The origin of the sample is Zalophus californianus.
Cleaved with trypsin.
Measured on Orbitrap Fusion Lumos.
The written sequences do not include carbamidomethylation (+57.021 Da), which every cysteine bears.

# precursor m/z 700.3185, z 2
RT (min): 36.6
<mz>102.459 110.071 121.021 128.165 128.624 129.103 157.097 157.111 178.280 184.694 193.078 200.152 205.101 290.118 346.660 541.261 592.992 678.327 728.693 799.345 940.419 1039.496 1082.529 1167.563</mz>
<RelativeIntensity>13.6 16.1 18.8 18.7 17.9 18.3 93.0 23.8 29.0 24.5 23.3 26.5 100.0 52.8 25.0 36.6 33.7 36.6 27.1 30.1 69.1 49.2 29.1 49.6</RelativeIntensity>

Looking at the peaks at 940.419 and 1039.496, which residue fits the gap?
Gap: 99.077 | Match: valine (V) | Residue mass: 99.068

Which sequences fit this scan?
TMGAVDFHGSYSK, probability 0.99

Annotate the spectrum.
imm H 110.071, y1-H2O 129.103, a2 205.101, b3 290.118, y5 541.261, y6 678.327, y8 940.419, y9 1039.496, y11 1167.563